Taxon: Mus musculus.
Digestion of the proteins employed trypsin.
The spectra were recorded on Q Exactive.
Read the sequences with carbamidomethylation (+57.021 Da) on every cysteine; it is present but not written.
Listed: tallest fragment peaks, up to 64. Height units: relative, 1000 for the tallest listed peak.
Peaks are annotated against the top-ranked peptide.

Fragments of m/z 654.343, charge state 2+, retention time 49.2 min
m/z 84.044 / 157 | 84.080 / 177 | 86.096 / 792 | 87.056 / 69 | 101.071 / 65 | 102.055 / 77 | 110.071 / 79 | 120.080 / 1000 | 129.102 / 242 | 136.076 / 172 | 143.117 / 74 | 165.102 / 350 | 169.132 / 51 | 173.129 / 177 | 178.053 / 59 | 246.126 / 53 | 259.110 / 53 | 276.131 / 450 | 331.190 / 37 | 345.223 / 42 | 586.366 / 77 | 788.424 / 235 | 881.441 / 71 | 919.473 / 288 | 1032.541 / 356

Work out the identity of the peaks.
{"y3+ +IGR": 345.223, "y5+ +QI": 586.366, "y7+ +SD": 788.424, "y8+ +M": 919.473, "y9+ +I": 1032.541, "b2+ +FQ": 276.131, "b2-NH3+": 259.110, "immonium Q-NH3": 84.044, "immonium L/I": 86.096, "immonium Q": 101.071, "immonium F": 120.080}

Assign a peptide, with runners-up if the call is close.
FQIMSDQIIGR, 99%

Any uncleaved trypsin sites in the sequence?
The peptide contains none.

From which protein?
Heat shock factor-binding protein 1 (Hsbp1, Q9CQZ1), residues 27 to 37.

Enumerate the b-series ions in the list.
b2.

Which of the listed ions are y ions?
y3, y5, y7, y8 and y9.